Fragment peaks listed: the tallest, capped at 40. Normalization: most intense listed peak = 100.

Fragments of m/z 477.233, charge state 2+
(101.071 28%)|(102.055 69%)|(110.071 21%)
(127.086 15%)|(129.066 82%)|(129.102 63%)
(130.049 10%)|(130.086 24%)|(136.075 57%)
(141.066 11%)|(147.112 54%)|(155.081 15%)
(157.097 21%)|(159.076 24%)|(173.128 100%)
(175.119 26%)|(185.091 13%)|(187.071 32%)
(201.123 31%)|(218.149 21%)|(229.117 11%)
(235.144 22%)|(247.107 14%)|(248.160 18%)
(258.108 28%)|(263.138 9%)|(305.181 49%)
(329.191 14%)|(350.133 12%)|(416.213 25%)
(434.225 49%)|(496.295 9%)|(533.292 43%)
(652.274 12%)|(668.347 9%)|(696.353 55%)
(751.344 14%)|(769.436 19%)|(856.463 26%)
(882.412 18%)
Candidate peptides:
1. AGEYVESAK: 99%
Mods: none | Theoretical neutral mass: 952.4502 Da | Matched intensity: 70% | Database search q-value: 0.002 | From protein: Lipid-binding protein (DASC09_025820, A0AAV5QL26) | Observed mass: 952.451 Da | Stretches of unproven order: none
Ions assigned: 147.112: y1 +K; 218.149: y2 +A; 305.181: y3 +S; 434.225: y4 +E; 533.292: y5 +V; 696.353: y6 +Y; 882.412: y8 +GE; 129.066: b2 +AG; 258.108: b3 +E; 129.102: y1-H2O; 130.086: y1-NH3; 201.123: y2-NH3; 416.213: y4-H2O; 101.071: a2; 141.066: SA-H2O internal; 159.076: SA internal; 187.071: GE internal; 229.117: VE internal; 235.144: YV-CO internal; 263.138: YV internal; 350.133: GEY internal; 102.055: Imm-E; 136.075: Imm-Y

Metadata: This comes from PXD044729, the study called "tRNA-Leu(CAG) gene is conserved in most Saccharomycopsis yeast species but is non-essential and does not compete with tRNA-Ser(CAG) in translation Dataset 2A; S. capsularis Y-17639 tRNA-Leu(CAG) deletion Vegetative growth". The sample derives from Saccharomycopsis capsularis. Cells from YPD agar (3 days, 25°C) lysed and digested with LysC/trypsin using the Preomics iST kit (whole lysate or iST fractionation); C18 nanoLC with an ACN gradient; Q Exactive data-dependent top-12 HCD acquisition. Conditions of this sample: strain: NRRL Y-17639; genotype: tRNA-Leu(CAG) deletion; material: cells; medium: YPD agar; time: 3 days vegetative growth. The digestion used trypsin. Fragmentation was carried out by HCD, with Q Exactive as the instrument.